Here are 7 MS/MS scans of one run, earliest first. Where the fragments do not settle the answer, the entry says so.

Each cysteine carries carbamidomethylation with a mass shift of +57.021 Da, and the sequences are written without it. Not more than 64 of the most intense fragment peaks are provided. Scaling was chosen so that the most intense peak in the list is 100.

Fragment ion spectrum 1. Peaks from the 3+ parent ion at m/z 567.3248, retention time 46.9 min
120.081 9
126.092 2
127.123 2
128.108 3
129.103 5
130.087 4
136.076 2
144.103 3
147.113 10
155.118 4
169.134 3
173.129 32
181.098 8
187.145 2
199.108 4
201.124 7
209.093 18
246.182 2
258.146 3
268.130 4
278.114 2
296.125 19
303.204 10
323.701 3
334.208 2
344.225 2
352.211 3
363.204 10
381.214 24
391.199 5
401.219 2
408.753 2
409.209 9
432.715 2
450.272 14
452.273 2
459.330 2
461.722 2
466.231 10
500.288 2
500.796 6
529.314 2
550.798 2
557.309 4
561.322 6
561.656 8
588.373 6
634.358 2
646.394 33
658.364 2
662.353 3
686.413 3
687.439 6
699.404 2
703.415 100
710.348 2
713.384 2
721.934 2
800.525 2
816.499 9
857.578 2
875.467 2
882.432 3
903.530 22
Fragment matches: nothing assigned
Possible identities: unidentified

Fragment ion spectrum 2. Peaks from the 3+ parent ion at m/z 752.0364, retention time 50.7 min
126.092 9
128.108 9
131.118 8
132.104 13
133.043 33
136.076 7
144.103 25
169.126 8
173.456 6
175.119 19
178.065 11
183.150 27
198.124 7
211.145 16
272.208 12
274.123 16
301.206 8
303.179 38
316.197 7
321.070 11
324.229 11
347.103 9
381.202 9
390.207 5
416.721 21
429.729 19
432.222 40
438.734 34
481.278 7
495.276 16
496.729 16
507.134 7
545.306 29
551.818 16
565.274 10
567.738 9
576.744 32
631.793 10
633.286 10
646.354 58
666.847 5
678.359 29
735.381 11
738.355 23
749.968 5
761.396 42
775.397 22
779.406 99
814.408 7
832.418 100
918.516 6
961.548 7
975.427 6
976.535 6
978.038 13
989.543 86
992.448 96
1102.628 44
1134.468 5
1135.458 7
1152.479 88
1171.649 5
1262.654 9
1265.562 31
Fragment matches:
mz,ion
133.043,imm C(cam)
175.119,y(1)
183.150,internal PI-CO
211.145,internal PI
274.123,internal LC
303.179,y(2)
321.070,internal CC
324.229,internal PIL
381.202,b(7)-H2O 2+
390.207,b(7) 2+
429.729,b(8)-H2O 2+
432.222,y(3)
438.734,b(8) 2+
495.276,b(9) 2+
496.729,y(8) 2+
545.306,y(4)
551.818,b(10) 2+
565.274,b(5)
567.738,y(9)-H2O 2+
576.744,y(9) 2+
633.286,y(10) 2+
678.359,b(6)
738.355,y(12) 2+
761.396,b(7)-H2O
775.397,y(6)
779.406,b(7)
814.408,y(7)-H2O
832.418,y(7)
961.548,a(9)
975.427,y(8)-NH3
989.543,b(9)
992.448,y(8)
1102.628,b(10)
1134.468,y(9)-H2O
1135.458,y(9)-NH3
1152.479,y(9)
1262.654,b(11)
1265.562,y(10)
Possible identities:
  ALEHNLTPILCCGE[Methyl]SLEQR | 0.25

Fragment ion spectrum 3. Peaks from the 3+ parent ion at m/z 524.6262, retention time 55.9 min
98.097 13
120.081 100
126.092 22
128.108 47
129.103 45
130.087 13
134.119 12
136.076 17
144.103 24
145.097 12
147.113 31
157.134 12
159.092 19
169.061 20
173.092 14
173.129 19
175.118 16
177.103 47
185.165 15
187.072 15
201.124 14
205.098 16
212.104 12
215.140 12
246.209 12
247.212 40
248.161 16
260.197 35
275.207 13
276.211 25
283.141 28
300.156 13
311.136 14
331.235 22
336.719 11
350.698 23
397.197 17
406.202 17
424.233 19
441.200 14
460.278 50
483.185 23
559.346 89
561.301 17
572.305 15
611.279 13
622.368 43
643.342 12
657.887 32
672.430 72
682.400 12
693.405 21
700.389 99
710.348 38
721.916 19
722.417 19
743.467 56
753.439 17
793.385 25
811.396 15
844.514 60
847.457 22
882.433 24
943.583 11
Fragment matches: nothing assigned
Possible identities: unknown

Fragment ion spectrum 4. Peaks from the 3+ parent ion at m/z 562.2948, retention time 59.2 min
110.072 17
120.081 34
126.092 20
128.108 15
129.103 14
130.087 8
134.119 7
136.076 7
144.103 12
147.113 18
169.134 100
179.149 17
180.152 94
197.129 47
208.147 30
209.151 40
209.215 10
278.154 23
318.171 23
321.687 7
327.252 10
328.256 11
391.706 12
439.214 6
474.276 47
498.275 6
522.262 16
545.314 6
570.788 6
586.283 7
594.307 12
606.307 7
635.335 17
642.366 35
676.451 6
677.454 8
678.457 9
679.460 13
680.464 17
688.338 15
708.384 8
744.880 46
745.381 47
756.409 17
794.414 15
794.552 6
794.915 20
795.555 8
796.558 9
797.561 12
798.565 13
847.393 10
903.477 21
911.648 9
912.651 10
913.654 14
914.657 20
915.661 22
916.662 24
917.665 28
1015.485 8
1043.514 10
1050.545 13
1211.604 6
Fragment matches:
mz,ion
110.072,imm H
120.081,imm F
129.103,y(1)-H2O
130.087,y(1)-NH3
147.113,y(1)
169.134,a(2)
197.129,b(2)
278.154,y(2)
318.171,b(6) 2+
321.687,y(6) 2+
391.706,b(7) 2+
439.214,internal IGMH
474.276,y(4)
498.275,b(5)
522.262,b(9) 2+
545.314,y(5)
570.788,b(10) 2+
594.307,y(10) 2+
606.307,b(11) 2+
635.335,b(6)
642.366,y(6)
688.338,y(12) 2+
744.880,y(13) 2+
745.381,y(13) 2+ 13C
756.409,y(7)
794.414,y(14) 2+
794.915,y(14) 2+ 13C
903.477,y(8)
1043.514,b(9)
1050.545,y(9)
1211.604,b(11)
Possible identities:
  PVIGMHFFNPAPVMK | 0.99
Elemental formula: C80H121N19O17S2
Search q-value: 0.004

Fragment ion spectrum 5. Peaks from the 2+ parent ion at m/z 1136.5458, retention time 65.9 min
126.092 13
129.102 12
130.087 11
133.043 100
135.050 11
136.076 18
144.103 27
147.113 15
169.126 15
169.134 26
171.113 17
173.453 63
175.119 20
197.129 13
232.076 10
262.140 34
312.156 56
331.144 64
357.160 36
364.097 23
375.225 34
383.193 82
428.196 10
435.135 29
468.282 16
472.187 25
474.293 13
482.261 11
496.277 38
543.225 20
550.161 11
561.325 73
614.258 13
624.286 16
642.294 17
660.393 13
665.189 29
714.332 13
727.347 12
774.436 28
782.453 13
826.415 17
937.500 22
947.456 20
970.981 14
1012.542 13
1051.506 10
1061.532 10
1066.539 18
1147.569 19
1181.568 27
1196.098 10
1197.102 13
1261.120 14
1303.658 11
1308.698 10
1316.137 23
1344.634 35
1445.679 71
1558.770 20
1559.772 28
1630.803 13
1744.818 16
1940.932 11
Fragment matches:
mz,ion
129.102,y(1)-H2O
130.087,y(1)-NH3
133.043,imm C(cam)
136.076,imm Y
147.113,y(1)
169.134,internal PV-CO
171.113,b(2)
197.129,internal PV
232.076,internal AC
262.140,y(2)
312.156,internal PVD
331.144,b(3)
357.160,internal CPV
375.225,y(3)
383.193,internal PVDA
428.196,b(4)
472.187,internal CPVD
474.293,y(4)
496.277,internal PVDAI
561.325,y(5)
624.286,b(6)-H2O
642.294,b(6)
660.393,y(6)
714.332,y(12)-H2O 2+
774.436,y(7)
826.415,b(8)
937.500,y(8)
970.981,y(17) 2+
1066.539,y(9)
1181.568,y(10)
1344.634,y(11)
1445.679,y(12)
1558.770,y(13)
1559.772,y(13) 13C
1744.818,y(15)
Possible identities:
  VACPVDAITYDEYNVSVIDK via the M+1 peak | 0.99
Elemental formula: C100H155N23O35S
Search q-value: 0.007

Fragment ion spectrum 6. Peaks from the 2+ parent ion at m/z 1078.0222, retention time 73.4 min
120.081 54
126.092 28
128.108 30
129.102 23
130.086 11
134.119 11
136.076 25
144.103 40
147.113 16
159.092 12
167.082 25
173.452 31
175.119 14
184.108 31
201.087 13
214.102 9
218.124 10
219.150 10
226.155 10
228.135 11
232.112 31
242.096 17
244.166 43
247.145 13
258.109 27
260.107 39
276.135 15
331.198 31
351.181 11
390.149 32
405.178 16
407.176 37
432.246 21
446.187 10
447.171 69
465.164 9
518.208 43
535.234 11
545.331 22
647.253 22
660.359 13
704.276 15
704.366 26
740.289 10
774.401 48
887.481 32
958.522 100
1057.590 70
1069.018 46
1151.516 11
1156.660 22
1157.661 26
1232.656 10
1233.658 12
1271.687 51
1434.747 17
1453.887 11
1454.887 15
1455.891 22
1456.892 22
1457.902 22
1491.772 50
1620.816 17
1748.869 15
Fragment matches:
mz,ion
120.081,imm F
129.102,y(1)-H2O
130.086,y(1)-NH3
136.076,imm Y
147.113,y(1)
201.087,internal AE
226.155,y(2)-H2O
228.135,internal IN
232.112,a(2)
242.096,b(2)-H2O
244.166,y(2)
258.109,internal GAE
260.107,b(2)
276.135,internal FGA
331.198,y(3)
390.149,b(3)-NH3
405.178,internal FGAE
407.176,b(3)
432.246,y(4)
446.187,b(4)-H2O
447.171,b(4)-NH3
465.164,internal EGYD
518.208,b(5)-NH3
535.234,b(5)
545.331,y(5)
647.253,b(6)-NH3
660.359,y(6)
704.276,b(7)-NH3
774.401,y(7)
887.481,y(8)
958.522,y(9)
1057.590,y(10)
1069.018,prec-H2O 2+
1156.660,y(11)
1157.661,y(11) 13C
1271.687,y(12)
1434.747,y(13)
1491.772,y(14)
1620.816,y(15)
1748.869,y(17)
Possible identities:
  QMFGAEGYDVVAINDLTSPK | 0.75

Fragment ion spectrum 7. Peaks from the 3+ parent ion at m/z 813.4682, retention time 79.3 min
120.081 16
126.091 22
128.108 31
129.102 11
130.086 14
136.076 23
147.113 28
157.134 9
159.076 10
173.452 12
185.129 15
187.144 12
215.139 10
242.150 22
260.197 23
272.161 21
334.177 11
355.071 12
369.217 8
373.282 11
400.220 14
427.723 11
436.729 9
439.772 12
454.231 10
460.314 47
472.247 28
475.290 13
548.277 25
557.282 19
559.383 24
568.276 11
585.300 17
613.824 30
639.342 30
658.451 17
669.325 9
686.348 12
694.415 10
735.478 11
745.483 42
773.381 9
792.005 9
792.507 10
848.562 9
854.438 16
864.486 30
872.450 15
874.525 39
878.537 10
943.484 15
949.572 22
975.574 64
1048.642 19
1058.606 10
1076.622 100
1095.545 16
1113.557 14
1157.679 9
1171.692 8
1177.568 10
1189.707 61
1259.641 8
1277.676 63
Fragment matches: nothing assigned
Possible identities: no reliable match

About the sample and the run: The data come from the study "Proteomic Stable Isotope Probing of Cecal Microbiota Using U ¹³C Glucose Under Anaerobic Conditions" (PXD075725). Experimental condition: organism: mouse cecal microbiota; treatment: 100% U-13C glucose labelling; medium: deoxygenated M9 medium with 0.3 g/L sodium thioglycolate; setting: anaerobic incubation. The peptides result from digestion with trypsin. Measured on Orbitrap Fusion Lumos (HCD).